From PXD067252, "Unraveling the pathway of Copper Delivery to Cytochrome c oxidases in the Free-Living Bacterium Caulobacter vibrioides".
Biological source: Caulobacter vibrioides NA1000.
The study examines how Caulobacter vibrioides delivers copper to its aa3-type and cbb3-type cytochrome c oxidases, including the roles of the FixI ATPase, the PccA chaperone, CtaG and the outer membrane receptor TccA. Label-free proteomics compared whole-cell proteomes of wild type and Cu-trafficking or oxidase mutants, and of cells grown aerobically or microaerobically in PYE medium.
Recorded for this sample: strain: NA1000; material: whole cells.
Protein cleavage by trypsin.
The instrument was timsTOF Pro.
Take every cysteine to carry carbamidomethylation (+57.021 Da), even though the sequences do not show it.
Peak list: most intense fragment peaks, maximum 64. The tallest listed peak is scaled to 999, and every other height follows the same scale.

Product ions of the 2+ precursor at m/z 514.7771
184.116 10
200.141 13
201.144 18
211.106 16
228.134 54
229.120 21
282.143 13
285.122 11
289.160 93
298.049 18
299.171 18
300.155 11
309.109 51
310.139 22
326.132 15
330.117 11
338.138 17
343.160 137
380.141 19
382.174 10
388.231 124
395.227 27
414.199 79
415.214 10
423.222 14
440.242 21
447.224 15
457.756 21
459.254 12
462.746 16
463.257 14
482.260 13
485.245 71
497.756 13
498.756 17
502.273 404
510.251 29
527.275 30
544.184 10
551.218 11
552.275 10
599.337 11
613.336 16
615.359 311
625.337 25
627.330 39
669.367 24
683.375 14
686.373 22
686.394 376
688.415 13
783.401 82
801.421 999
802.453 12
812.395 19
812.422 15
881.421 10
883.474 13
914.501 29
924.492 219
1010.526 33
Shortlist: {"NLDALNVGGR": "99%"}
Modifications: none
Calculated monoisotopic mass: 1027.5411 Da
Error: -1.4 ppm
Share of listed intensity explained: 77%
Cleavages seen: 7 of 9
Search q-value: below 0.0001
Protein: NAD(P)H quinone oxidoreductase, PIG3 family (CCNA_03402, A0A0H3CBI0)
Residues: 223-232
Measured neutral mass: 1027.540 Da
Fragment annotation: a2 (200.141), b2-NH3 (211.106), b2 (228.134), internal LD (229.120), y3 (289.160), internal ALN (299.171), internal LDA (300.155), b3-NH3 (326.132), b3 (343.160), y4 (388.231), b4 (414.199), y9^2 (457.756), y5-NH3 (485.245), y5 (502.273), b5-NH3 (510.251), b5 (527.275), y6 (615.359), y7-NH3 (669.367), y7 (686.394), y8-H2O (783.401), y8 (801.421), y9 (914.501)